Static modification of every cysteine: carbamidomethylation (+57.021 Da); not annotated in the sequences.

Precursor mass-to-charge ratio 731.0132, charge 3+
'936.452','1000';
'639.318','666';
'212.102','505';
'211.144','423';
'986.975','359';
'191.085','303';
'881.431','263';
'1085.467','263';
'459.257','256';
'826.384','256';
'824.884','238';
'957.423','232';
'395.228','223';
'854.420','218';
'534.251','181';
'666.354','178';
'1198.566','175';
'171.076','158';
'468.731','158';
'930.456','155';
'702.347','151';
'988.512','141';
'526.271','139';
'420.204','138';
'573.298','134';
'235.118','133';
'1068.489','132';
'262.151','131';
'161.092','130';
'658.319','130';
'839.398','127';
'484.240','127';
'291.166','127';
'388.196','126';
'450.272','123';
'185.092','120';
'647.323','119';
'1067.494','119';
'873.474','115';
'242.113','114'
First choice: SMPNLGAGHQLQMCYQISR, probability 0.99
PTMs: only the fixed ones
Chemical formula: C91H147N29O28S3
Share of listed intensity explained: 26%
Backbone bonds with an ion: 8 of 18
From protein: Adhesion G protein-coupled receptor L2 (ADGRL2, O95490)
Organism: Homo sapiens
Measured neutral mass: 2190.018 Da
Residues the ladder does not order: S1-M2, P3-N4, G6-Q10, L11-Q12, Y15-I17, S18-R19
Interpreted peaks: 986.975 = y17(2+) | 191.085 = a2 | 881.431 = y15(2+) | 826.384 = y6 | 824.884 = y14(2+) | 957.423 = y7 | 666.354 = y5 | 1198.566 = y9 | 262.151 = y2 | 658.319 = y17(3+)

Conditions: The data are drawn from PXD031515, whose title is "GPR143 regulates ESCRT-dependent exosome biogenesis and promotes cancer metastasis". The origin of the sample is Homo sapiens. Measurements were performed with Q Exactive as the instrument.